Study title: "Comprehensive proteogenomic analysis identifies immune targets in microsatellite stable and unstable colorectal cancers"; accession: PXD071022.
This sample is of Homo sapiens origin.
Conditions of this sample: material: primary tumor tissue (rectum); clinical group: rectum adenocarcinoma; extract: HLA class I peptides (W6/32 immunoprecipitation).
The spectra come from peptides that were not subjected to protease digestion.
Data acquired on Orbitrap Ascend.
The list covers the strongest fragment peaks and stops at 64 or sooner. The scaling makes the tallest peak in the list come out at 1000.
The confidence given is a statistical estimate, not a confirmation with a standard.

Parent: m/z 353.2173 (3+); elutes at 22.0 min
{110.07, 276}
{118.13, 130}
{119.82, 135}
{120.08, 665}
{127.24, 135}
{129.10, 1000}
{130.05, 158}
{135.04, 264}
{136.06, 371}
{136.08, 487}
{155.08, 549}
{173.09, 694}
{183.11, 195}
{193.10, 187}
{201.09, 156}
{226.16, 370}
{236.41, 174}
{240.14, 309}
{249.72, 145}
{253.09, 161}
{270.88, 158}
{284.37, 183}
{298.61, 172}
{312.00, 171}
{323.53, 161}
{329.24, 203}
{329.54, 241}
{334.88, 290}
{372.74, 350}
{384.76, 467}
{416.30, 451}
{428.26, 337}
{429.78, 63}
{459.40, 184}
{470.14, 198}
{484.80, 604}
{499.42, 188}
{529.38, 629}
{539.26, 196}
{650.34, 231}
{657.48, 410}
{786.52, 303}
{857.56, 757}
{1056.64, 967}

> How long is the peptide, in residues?
The peptide has 9 residues.

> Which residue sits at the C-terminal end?
Leucine or isoleucine, symbol L/I.

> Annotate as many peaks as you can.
{"416.30": "y(3)", "529.38": "y(4)", "657.48": "y(5)", "329.24": "y(5)++", "786.52": "y(6)", "857.56": "y(7)", "201.09": "b(2)", "384.76": "y(6)-H2O++", "484.80": "y(8)-H2O++", "173.09": "a(2)"}

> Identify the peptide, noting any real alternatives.
* AEAEKIRKI	0.99

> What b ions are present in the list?
b2.

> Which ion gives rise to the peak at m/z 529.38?
For m/z 529.38, the assignment is y(4): the last 4 residues (IRKI), charge 1+.

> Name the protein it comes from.
Flotillin-2 (FLOT2, Q14254), residues 314 to 322.

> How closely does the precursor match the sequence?
Error in ppm: +0.9 (calculated m/z 353.2170).